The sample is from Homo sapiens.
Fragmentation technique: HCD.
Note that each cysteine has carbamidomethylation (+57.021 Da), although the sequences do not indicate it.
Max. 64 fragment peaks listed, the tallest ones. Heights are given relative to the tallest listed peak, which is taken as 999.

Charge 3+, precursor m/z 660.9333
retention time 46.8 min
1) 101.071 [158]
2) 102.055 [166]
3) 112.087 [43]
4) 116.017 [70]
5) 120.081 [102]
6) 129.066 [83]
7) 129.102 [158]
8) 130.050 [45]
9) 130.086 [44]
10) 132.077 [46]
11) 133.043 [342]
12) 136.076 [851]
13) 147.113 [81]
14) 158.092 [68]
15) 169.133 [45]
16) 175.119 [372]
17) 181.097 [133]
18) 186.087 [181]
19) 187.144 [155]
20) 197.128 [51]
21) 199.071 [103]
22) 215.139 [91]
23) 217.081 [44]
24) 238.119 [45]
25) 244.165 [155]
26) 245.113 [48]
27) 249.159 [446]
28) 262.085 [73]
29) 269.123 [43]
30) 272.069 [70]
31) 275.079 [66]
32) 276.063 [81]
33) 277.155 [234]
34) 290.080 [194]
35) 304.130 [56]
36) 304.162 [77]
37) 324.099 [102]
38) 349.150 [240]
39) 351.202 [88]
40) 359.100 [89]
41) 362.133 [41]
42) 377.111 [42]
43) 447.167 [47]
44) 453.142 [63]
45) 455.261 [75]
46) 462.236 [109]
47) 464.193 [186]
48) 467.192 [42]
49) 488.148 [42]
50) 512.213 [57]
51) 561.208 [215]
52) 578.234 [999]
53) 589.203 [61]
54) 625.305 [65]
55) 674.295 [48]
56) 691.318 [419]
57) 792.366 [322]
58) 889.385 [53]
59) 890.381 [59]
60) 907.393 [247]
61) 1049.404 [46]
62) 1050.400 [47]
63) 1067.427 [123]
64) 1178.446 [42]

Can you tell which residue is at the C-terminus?
Arginine, R.

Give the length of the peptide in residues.
Length: 15 residues.

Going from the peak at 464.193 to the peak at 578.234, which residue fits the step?
Gap of 114.041 observed, consistent with residue mass 114.043 for asparagine (N).

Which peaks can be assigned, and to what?
y1	175.119
y2	304.162
y3	464.193
y4	578.234
y5	691.318
y6	792.366
y7	907.393
y8	1067.427
b2	277.155
b4	462.236
y1-NH3	158.092
y3-NH3	447.167
y4-NH3	561.208
y5-NH3	674.295
y7-H2O	889.385
y8-H2O	1049.404
y8-NH3	1050.400
y9-H2O	1178.446
a2	249.159
int. GQ	186.087
int. TI-CO	187.144
int. TI-H2O	197.128
int. DT-H2O	199.071
int. TI	215.139
int. DT	217.081
int. CE-CO	262.085
int. CE-H2O	272.069
int. NC	275.079
int. CD	276.063
int. CE	290.080
int. YC	324.099
int. YGQ	349.150
int. CDT-H2O	359.100
int. CDT	377.111
int. YCE	453.142
int. YGQY	512.213
Imm-Q	101.071
Imm-E	102.055
Imm-R-NH3	112.087
Imm-C(cam)	133.043
Imm-Y	136.076
y7-H2O 13C	890.381

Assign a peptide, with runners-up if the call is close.
#1 IYGQYCECDTINCER | 0.99

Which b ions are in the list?
b2 and b4.

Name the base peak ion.
mz=578.234; ion=y4; description=the last 4 residues (NCER), charge 1+